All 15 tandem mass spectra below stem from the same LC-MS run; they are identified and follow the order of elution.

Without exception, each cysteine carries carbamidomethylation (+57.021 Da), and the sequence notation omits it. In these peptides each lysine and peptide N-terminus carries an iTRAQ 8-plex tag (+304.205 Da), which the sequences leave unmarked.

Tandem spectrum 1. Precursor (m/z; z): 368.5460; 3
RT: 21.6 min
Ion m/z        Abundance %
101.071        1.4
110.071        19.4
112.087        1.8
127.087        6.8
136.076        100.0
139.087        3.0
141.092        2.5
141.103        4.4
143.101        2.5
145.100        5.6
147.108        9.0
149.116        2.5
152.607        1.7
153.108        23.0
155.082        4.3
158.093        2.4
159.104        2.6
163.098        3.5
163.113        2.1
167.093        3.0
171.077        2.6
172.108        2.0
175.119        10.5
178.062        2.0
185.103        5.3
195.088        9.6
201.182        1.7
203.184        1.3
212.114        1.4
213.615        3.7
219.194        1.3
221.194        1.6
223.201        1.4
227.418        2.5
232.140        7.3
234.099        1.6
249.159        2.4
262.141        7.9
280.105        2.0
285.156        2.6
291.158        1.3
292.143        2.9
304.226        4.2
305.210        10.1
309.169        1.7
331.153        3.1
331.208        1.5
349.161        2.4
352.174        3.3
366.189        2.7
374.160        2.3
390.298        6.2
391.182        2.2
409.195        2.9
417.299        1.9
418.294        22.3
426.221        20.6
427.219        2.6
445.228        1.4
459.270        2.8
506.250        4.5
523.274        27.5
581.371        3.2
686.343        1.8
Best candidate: IYPGHGR [firm]
Fragment annotation: 175.119: y1; 232.140: y2; 185.103: y3++; 426.221: y4; 213.615: y4++; 523.274: y5; 262.141: y5++; 686.343: y6; 418.294: b1; 158.093: y1-NH3; 352.174: y3-NH3; 409.195: y4-NH3; 506.250: y5-NH3; 390.298: a1; 127.087: PG-CO internal; 155.082: PG internal; 167.093: GH-CO internal; 195.088: GH internal; 292.143: PGH internal; 349.161: PGHG internal; 110.071: immonium H; 112.087: immonium R-NH3; 136.076: immonium Y

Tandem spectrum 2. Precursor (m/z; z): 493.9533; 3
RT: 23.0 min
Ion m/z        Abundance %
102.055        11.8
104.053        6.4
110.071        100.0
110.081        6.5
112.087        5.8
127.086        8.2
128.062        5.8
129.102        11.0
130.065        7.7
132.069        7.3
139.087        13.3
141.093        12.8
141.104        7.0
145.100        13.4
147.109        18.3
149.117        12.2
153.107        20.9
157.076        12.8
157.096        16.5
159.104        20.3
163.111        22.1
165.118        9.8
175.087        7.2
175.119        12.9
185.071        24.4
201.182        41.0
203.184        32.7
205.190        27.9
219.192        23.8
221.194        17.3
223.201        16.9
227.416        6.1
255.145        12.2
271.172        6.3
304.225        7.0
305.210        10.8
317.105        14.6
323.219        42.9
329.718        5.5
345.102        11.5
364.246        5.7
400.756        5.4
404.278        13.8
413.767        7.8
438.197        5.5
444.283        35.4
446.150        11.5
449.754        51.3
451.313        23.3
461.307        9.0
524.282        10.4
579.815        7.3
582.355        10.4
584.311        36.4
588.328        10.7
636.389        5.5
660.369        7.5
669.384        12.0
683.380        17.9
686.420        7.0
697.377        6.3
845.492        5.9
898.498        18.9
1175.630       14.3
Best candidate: RPAGPDMK [good]
Fragment annotation: 451.313: y1; 582.355: y2; 697.377: y3; 461.307: b1; 686.420: b4; 898.498: b6; 449.754: b6++; 271.172: b2-NH3++; 669.384: b4-NH3; 104.053: immonium M; 112.087: immonium R-NH3; 305.210: whole tag

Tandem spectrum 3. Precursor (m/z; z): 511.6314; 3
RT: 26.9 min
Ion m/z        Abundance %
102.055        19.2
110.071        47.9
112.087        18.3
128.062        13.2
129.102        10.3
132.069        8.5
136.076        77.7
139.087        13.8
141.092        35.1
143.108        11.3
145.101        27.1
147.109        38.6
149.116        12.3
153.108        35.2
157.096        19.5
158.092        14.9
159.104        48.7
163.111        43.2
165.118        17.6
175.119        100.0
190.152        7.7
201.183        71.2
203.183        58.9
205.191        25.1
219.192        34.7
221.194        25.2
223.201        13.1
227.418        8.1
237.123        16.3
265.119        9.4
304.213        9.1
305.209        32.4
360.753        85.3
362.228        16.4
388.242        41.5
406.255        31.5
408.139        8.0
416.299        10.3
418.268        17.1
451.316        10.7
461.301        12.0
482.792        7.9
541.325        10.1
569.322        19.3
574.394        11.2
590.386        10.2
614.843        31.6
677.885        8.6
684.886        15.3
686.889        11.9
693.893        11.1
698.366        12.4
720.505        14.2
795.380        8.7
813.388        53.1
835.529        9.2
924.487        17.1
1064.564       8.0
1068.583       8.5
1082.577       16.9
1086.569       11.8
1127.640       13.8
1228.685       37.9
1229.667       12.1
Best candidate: TYEDLKR [firm]
Fragment annotation: 175.119: y1; 304.213: y2++; 720.505: y3; 360.753: y3++; 835.529: y4; 418.268: y4++; 482.792: y5++; 1127.640: y6; 406.255: b1; 569.322: b2; 698.366: b3; 813.388: b4; 158.092: y1-NH3; 590.386: y2-NH3; 795.380: b4-H2O; 541.325: a2; 408.139: YED internal; 102.055: immonium E; 112.087: immonium R-NH3; 136.076: immonium Y

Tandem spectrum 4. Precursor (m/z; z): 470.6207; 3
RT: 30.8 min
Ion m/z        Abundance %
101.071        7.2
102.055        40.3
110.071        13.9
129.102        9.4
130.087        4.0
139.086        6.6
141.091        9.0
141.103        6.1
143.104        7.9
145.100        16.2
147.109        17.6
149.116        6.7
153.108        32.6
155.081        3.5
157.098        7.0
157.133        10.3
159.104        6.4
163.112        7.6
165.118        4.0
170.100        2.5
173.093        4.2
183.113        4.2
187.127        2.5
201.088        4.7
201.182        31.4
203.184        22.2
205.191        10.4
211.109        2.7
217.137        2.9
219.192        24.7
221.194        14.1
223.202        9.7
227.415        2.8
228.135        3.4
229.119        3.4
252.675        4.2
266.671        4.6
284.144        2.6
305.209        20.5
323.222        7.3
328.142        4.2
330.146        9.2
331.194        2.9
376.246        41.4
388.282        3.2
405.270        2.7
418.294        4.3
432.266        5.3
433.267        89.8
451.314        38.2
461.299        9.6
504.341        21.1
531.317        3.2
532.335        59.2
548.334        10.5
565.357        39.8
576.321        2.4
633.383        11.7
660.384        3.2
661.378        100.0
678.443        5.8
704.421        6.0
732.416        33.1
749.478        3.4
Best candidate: AGVEALNK [firm]
Fragment annotation: 451.314: y1; 565.357: y2; 678.443: y3; 749.478: y4; 376.246: b1; 433.267: b2; 532.335: b3; 661.378: b4; 732.416: b5; 548.334: y2-NH3; 405.270: a2; 504.341: a3; 633.383: a4; 704.421: a5; 173.093: EA-CO internal; 201.088: EA internal; 228.135: LN internal; 229.119: VE internal; 102.055: immonium E; 305.209: whole tag

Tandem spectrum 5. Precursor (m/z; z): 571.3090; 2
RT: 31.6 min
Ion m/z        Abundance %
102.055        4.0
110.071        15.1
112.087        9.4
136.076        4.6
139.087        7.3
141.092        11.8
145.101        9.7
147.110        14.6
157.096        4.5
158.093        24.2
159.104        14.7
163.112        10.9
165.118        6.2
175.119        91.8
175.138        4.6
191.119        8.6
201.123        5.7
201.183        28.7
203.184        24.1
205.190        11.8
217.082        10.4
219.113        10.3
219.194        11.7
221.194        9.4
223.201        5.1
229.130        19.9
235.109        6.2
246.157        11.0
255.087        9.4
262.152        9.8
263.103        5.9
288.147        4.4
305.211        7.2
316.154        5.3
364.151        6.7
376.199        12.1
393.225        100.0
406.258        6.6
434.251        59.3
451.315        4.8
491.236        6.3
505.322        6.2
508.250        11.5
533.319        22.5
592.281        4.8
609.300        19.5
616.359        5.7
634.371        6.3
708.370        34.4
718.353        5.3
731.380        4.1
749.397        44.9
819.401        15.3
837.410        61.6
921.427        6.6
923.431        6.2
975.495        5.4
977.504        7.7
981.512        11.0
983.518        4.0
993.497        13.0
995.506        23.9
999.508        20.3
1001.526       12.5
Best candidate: EVTDFAR [firm]
Fragment annotation: 175.119: y1; 246.157: y2; 393.225: y3; 508.250: y4; 609.300: y5; 708.370: y6; 434.251: b1; 533.319: b2; 634.371: b3; 749.397: b4; 158.093: y1-NH3; 229.130: y2-NH3; 376.199: y3-NH3; 592.281: y5-NH3; 616.359: b3-H2O; 731.380: b4-H2O; 406.258: a1; 505.322: a2; 191.119: FA-CO internal; 201.123: VT internal; 217.082: TD internal; 219.113: FA internal; 235.109: DF-CO internal; 263.103: DF internal; 364.151: TDF internal; 102.055: immonium E; 112.087: immonium R-NH3; 305.211: whole tag

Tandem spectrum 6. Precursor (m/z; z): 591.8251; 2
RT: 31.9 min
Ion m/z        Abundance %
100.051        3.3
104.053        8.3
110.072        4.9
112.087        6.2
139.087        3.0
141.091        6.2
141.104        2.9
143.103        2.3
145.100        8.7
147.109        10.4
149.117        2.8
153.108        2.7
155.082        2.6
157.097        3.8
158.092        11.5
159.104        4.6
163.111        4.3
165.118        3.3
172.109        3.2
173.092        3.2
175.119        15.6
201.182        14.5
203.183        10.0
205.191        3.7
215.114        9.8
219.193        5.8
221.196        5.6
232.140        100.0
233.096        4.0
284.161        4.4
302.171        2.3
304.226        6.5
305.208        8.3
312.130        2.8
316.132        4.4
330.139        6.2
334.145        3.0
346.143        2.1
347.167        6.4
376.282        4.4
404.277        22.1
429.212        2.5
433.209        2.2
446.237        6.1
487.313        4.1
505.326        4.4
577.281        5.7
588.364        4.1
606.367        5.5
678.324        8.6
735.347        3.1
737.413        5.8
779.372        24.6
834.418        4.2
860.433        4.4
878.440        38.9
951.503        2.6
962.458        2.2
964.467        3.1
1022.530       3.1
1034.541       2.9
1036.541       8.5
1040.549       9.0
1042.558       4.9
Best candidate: VTTMVDGR [firm]
Fragment annotation: 175.119: y1; 232.140: y2; 347.167: y3; 446.237: y4; 577.281: y5; 678.324: y6; 779.372: y7; 404.277: b1; 505.326: b2; 606.367: b3; 737.413: b4; 951.503: b6; 158.092: y1-NH3; 215.114: y2-NH3; 330.139: y3-NH3; 429.212: y4-NH3; 487.313: b2-H2O; 588.364: b3-H2O; 376.282: a1; 233.096: TM internal; 316.132: TTM-H2O internal; 334.145: TTM internal; 346.143: MVD internal; 433.209: TTMV internal; 104.053: immonium M; 112.087: immonium R-NH3

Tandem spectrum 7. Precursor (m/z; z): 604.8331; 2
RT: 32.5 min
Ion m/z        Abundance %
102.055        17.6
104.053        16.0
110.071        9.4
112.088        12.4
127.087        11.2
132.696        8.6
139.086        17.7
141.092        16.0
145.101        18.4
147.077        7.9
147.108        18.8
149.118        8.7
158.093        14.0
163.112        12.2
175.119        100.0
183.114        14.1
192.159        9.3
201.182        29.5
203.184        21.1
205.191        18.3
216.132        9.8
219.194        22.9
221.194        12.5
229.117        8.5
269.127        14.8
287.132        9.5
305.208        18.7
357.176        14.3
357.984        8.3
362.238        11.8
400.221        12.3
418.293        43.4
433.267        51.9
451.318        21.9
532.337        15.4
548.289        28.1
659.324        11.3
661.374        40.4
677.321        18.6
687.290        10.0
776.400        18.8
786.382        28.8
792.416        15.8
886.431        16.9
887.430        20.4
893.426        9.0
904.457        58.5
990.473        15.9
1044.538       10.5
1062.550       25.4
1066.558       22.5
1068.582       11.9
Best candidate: QVEMLER [good]
Fragment annotation: 175.119: y1; 548.289: y4; 677.321: y5; 776.400: y6; 433.267: b1; 532.337: b2; 661.374: b3; 792.416: b4; 158.093: y1-NH3; 287.132: y2-NH3; 400.221: y3-NH3; 659.324: y5-H2O; 102.055: immonium E; 104.053: immonium M; 112.088: immonium R-NH3; 305.208: whole tag

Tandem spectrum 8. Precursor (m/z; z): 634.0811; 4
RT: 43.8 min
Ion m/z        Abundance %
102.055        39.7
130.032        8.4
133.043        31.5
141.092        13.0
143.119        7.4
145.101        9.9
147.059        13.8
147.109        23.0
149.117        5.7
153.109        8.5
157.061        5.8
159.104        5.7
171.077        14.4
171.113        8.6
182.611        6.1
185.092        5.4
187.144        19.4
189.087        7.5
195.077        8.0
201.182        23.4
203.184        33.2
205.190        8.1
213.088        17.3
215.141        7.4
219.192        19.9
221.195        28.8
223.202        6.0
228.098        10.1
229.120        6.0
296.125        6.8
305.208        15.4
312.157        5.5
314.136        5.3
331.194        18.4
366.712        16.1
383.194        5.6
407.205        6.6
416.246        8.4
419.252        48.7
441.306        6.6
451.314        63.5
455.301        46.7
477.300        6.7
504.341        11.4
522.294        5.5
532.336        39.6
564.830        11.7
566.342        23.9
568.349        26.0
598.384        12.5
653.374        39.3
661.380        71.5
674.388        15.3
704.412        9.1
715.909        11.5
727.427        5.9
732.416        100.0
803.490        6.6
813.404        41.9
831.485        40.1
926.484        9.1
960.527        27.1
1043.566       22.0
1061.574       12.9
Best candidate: NLEAVETLGSTSTICSDK [firm]
Fragment annotation: 451.314: y1; 566.342: y2; 653.374: y3; 813.404: y4; 407.205: y4++; 926.484: y5; 419.252: b1; 532.336: b2; 661.380: b3; 732.416: b4; 831.485: b5; 960.527: b6; 1061.574: b7; 1043.566: b7-H2O; 504.341: a2; 803.490: a5; 171.077: ST-H2O internal; 171.113: AV internal; 189.087: ST internal; 102.055: immonium E; 133.043: immonium C(cam)

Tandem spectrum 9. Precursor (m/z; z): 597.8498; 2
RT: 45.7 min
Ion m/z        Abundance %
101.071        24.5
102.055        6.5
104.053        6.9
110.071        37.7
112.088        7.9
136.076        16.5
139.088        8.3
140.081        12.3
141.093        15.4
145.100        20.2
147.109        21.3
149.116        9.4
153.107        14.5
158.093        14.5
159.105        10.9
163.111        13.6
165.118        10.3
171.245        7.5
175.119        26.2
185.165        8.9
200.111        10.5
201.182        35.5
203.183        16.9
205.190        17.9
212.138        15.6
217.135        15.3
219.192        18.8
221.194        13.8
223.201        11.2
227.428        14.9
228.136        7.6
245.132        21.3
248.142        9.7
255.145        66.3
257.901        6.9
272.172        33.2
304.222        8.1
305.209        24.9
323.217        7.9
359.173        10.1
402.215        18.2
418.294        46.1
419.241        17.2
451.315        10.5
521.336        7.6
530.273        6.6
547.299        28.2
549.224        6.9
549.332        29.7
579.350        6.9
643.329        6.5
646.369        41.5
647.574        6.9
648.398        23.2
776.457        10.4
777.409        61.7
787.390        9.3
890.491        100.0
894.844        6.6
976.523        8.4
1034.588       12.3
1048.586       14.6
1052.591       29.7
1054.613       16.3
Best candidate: IMVQFPR [firm]
Fragment annotation: 175.119: y1; 272.172: y2; 419.241: y3; 547.299: y4; 646.369: y5; 777.409: y6; 418.294: b1; 549.332: b2; 158.093: y1-NH3; 255.145: y2-NH3; 402.215: y3-NH3; 530.273: y4-NH3; 359.173: MVQ internal; 101.071: immonium Q; 104.053: immonium M; 112.088: immonium R-NH3

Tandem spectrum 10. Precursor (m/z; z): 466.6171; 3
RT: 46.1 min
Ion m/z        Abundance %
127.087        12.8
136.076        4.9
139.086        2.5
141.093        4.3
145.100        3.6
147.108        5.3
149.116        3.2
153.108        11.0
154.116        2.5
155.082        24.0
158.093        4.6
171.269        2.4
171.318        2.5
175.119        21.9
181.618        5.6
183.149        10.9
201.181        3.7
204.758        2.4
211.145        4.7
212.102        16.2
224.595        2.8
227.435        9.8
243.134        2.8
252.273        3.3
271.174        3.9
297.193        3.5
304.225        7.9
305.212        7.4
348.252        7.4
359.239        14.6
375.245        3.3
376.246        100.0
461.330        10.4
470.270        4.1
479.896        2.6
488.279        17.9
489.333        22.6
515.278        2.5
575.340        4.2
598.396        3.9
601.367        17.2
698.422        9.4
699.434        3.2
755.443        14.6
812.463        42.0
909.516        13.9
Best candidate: ALPGGPLEALR [firm]
Fragment annotation: 175.119: y1; 359.239: y3; 488.279: y4; 601.367: y5; 698.422: y6; 755.443: y7; 812.463: y8; 909.516: y9; 376.246: b1; 489.333: b2; 158.093: y1-NH3; 271.174: y2-NH3; 470.270: y4-H2O; 348.252: a1; 461.330: a2; 127.087: PG-CO internal; 155.082: PG internal; 183.149: LP-CO internal; 211.145: LP internal; 212.102: PGG internal; 243.134: LE internal; 305.212: whole tag

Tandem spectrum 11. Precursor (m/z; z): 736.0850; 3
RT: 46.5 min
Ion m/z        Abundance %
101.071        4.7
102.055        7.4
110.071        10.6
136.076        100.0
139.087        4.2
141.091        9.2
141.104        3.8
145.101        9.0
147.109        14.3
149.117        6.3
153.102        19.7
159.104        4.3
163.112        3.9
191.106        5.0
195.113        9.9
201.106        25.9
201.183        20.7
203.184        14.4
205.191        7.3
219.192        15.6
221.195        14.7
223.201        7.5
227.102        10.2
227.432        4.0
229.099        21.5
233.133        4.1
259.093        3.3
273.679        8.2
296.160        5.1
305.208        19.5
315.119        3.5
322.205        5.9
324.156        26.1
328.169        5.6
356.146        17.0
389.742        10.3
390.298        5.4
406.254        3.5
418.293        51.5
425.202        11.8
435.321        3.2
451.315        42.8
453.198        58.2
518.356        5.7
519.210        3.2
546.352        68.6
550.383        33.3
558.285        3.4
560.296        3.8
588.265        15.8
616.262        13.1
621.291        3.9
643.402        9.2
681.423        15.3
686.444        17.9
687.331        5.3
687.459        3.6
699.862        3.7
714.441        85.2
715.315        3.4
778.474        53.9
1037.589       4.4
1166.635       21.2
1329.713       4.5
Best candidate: IQPAPPEEYVPMVK [firm]
Fragment annotation: 451.315: y1; 550.383: y2; 681.423: y3; 778.474: y4; 389.742: y4++; 418.293: b1; 546.352: b2; 643.402: b3; 714.441: b4; 1037.589: b7; 1166.635: b8; 390.298: a1; 518.356: a2; 686.444: a4; 195.113: PP internal; 201.106: PM-CO internal; 227.102: PE internal; 229.099: PM internal; 259.093: EE internal; 324.156: PPE internal; 328.169: VPM internal; 356.146: PEE internal; 453.198: PPEE internal; 101.071: immonium Q; 102.055: immonium E; 136.076: immonium Y

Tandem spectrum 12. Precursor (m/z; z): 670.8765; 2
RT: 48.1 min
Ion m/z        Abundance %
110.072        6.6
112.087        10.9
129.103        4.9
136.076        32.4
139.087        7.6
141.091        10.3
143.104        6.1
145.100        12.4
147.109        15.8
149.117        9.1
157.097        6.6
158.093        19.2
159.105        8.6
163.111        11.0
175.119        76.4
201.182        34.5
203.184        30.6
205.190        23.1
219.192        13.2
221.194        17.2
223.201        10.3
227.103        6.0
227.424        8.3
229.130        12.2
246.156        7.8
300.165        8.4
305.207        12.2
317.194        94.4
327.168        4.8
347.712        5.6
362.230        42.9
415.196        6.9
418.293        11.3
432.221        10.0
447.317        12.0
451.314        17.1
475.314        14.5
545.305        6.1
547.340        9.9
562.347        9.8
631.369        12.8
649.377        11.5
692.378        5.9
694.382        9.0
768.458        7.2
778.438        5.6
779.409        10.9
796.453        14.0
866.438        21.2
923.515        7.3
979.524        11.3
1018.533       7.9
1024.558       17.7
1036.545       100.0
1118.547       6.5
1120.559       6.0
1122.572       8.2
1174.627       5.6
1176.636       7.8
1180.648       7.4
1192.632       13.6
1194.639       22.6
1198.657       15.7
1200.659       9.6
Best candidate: GLSSFLDAAR [firm]
Fragment annotation: 175.119: y1; 246.156: y2; 317.194: y3; 432.221: y4; 545.305: y5; 692.378: y6; 779.409: y7; 866.438: y8; 979.524: y9; 362.230: b1; 475.314: b2; 562.347: b3; 649.377: b4; 796.453: b5; 1024.558: b7; 158.093: y1-NH3; 229.130: y2-NH3; 300.165: y3-NH3; 415.196: y4-NH3; 631.369: b4-H2O; 778.438: b5-H2O; 447.317: a2; 768.458: a5; 112.087: immonium R-NH3

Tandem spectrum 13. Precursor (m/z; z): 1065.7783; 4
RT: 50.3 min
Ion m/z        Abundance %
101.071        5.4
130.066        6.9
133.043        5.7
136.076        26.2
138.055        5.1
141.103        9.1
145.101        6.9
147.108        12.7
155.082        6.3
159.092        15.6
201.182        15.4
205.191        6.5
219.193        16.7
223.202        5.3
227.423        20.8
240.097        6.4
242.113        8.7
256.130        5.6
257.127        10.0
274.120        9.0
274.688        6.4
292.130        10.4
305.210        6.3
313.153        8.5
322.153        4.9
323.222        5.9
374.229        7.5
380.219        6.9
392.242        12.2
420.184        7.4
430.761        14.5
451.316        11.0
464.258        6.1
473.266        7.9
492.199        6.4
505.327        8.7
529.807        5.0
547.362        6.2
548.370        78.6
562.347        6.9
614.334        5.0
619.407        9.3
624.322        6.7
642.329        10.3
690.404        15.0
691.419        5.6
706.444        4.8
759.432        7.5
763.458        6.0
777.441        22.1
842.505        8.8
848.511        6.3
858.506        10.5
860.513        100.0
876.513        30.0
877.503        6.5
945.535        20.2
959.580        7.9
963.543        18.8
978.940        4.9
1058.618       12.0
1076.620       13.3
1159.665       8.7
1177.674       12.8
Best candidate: SLGQSVSITCSGSSSNVGYGNYVSWYQQVPGSAPK [good]
Fragment annotation: 451.316: y1; 548.370: y2; 274.688: y2++; 619.407: y3; 706.444: y4; 763.458: y5; 860.513: y6; 430.761: y6++; 959.580: y7; 392.242: b1; 505.327: b2; 562.347: b3; 690.404: b4; 777.441: b5; 876.513: b6; 963.543: b7; 1076.620: b8; 1177.674: b9; 842.505: y6-H2O; 759.432: b5-H2O; 858.506: b6-H2O; 945.535: b7-H2O; 1058.618: b8-H2O; 1159.665: b9-H2O; 848.511: a6; 155.082: PG internal; 242.113: PGS internal; 256.130: SAP internal; 274.120: SW internal; 292.130: YQ internal; 420.184: YQQ internal; 101.071: immonium Q; 133.043: immonium C(cam); 136.076: immonium Y; 159.092: immonium W; 305.210: whole tag

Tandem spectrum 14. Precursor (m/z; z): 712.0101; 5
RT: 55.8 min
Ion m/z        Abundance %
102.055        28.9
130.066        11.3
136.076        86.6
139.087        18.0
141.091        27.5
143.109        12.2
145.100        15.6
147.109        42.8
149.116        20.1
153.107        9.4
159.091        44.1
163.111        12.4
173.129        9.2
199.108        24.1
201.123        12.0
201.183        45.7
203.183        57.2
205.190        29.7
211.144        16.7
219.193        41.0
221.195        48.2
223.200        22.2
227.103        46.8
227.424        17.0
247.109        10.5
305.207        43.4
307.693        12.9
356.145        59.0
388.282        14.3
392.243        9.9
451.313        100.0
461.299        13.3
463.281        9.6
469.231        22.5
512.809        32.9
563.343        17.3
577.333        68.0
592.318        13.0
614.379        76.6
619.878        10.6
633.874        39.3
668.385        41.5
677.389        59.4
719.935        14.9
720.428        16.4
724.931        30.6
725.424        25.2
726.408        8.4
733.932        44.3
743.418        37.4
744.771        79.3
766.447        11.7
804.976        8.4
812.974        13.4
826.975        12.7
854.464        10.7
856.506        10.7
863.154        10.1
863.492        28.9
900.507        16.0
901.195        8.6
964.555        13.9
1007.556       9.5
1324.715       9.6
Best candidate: SAEKEISLWFKPEELIEYK [firm]
Fragment annotation: 451.313: y1; 614.379: y2; 307.693: y2++; 743.418: y3; 856.506: y4; 1324.715: y8; 392.243: b1; 463.281: b2; 592.318: b3; 512.809: b4++; 577.333: b5++; 633.874: b6++; 677.389: b7++; 733.932: b8++; 826.975: b9++; 900.507: b10++; 744.771: b11+++; 863.154: b14+++; 668.385: b7-H2O++; 724.931: b8-H2O++; 725.424: b8-NH3++; 173.129: IS-CO internal; 199.108: PE-CO internal; 201.123: IS internal; 227.103: PE internal; 356.145: PEE internal; 766.447: WFK internal; 102.055: immonium E; 136.076: immonium Y; 159.091: immonium W; 863.492: b14+++ isotope

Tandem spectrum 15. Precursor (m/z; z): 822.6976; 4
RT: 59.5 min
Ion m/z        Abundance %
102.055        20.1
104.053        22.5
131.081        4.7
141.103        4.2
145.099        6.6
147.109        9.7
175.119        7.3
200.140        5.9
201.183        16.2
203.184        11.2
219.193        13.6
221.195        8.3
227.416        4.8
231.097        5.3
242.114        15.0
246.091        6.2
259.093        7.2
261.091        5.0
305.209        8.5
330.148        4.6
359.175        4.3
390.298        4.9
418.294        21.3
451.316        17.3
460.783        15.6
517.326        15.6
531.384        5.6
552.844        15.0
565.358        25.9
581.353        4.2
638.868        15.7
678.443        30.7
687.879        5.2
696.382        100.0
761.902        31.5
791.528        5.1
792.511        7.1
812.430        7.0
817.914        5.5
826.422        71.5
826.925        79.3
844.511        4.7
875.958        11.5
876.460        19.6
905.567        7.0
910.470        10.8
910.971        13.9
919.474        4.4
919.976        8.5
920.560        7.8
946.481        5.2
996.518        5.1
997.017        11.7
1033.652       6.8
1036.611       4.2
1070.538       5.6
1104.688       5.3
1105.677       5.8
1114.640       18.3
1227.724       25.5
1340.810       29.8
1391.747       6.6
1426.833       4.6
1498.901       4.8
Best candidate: RLFAQLAGDDMEVSATELMNILNK [firm]
Fragment annotation: 451.316: y1; 565.358: y2; 678.443: y3; 791.528: y4; 905.567: y5; 1036.611: y6; 792.511: b4; 920.560: b5; 460.783: b5++; 1033.652: b6; 517.326: b6++; 1104.688: b7; 552.844: b7++; 581.353: b8++; 638.868: b9++; 1391.747: b10; 696.382: b10++; 761.902: b11++; 826.422: b12++; 875.958: b13++; 919.474: b14++; 817.914: b12-NH3++; 910.470: b14-H2O++; 946.481: b15-NH3++; 996.518: b16-H2O++; 231.097: TE internal; 246.091: MN internal; 261.091: ME internal; 359.175: LMN internal; 102.055: immonium E; 104.053: immonium M; 826.925: b12++ isotope; 876.460: b13++ isotope; 910.971: b14-H2O++ isotope; 919.976: b14++ isotope; 997.017: b16-H2O++ isotope

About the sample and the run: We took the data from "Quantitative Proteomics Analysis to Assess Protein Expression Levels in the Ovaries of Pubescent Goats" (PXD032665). The biological material was derived from Capra hircus. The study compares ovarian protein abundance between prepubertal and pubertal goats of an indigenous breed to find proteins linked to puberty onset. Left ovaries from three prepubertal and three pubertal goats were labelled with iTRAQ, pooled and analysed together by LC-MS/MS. Sample details: strain: Anhui white goat; material: ovary; itraq mix: prepubertal and pubertal ovaries. Digestion protease: trypsin. The instrument used was Q Exactive HF.